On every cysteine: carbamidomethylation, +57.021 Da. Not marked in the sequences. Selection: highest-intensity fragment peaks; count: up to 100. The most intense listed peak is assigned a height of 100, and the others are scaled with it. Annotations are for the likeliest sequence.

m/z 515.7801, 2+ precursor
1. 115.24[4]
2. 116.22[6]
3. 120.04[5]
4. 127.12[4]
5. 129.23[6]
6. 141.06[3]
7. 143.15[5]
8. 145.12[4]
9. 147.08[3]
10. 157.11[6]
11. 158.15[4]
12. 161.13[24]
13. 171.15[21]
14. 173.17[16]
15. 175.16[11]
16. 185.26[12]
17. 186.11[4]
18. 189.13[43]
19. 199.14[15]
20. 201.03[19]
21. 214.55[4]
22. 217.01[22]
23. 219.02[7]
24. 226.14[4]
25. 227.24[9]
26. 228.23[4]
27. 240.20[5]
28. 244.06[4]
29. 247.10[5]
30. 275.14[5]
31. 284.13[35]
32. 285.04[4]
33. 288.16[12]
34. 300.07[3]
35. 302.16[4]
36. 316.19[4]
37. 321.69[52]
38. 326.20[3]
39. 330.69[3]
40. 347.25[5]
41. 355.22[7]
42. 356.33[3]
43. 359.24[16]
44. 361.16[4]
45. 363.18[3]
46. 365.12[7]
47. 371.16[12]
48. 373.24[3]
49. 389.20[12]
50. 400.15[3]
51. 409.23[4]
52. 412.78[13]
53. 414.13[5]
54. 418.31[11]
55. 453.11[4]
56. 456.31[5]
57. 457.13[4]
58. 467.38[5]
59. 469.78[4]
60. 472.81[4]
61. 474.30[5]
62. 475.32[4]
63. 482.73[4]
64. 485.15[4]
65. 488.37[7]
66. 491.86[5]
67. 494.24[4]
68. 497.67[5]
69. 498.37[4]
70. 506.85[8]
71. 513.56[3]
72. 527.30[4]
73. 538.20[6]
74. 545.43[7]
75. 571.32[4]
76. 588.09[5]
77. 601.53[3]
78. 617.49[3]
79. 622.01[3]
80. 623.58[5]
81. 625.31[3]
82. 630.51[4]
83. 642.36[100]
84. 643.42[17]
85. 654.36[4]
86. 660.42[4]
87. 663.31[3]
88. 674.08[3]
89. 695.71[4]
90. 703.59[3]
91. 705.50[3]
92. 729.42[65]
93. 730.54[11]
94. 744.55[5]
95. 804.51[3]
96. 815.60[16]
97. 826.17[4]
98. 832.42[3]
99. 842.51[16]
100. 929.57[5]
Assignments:
y1 +R: 175.16
y2 +L: 288.16
y3 +A: 359.24
y4 +D: 474.30
y6 +PA: 642.36
y6(2+): 321.69
y7 +S: 729.42
y8 +L: 842.51
y9 +S: 929.57
b2 +TS: 189.13
b3 +L: 302.16
b4 +S: 389.20
y1-H2O: 157.11
y5-H2O: 527.30
y6-NH3: 625.31
y8-H2O(2+): 412.78
b2-H2O: 171.15
b3-H2O: 284.13
b4-H2O: 371.16
b7-H2O: 654.36
a2: 161.13
parent-H2O(2+): 506.85
y6 iso1: 643.42
y7 iso1: 730.54
Top hit: TSLSPADALR
Confidence: 0.99
Mods: none
Monoisotopic mass: 1029.5455 Da
Matched intensity: 55%
Precursor neutral mass: 1029.546 Da
Order taken from the database: P5-A6

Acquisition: The biological source of the sample is Methylorubrum extorquens PA1. Conditions of this sample: strain: PA1; material: bacterial cells. Protein cleavage by trypsin. MS2 spectra: HCD, acquired on Orbitrap Fusion. Expect fragment mass errors of up to 0.5 m/z.